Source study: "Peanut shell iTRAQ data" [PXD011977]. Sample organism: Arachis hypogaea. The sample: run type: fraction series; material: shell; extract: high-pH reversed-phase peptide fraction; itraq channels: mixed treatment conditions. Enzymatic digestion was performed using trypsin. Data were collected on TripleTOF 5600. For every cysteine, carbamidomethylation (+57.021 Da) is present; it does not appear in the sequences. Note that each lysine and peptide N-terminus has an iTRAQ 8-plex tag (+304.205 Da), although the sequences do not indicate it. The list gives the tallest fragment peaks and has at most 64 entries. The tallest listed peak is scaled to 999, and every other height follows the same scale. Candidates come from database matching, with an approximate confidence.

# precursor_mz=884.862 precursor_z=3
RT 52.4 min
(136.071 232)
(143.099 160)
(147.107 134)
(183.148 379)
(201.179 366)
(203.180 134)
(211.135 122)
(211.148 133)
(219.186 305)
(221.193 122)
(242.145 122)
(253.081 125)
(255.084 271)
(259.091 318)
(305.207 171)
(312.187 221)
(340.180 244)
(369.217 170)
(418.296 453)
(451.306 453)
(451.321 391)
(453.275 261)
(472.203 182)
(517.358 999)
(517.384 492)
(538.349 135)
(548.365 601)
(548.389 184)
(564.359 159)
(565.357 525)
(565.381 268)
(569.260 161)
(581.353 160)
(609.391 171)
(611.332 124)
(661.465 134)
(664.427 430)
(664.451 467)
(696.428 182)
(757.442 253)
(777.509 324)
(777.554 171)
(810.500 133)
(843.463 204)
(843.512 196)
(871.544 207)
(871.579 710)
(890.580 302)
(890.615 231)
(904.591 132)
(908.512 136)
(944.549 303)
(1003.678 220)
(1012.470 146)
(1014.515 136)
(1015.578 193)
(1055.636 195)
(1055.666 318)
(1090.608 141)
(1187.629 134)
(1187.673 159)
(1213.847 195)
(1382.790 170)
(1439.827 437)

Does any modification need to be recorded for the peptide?
Negative.

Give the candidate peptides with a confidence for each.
{"IVPGSLPSPTEGPIILLVNK": "99%"}

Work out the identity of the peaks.
418.296 [b1], 451.321 [y1], 517.358 [b2], 565.357 [y2], 664.427 [y3], 777.509 [y4], 871.544 [b6], 890.615 [y5], 1003.678 [y6], 1055.636 [b8], 1382.790 [b11], 1439.827 [b12]

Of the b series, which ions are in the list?
b1, b2, b6, b8, b11 and b12.

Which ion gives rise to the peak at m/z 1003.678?
m/z 1003.678, ion y6, the last 6 residues (ILLVNK), charge 1+.

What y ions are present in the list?
y1, y2, y3, y4, y5 and y6.

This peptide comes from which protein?
CBM20 domain-containing protein (Ahy_B09g099418, A0A444XTP1), residues 728 to 747; the same sequence is also encoded elsewhere (other genes: 1).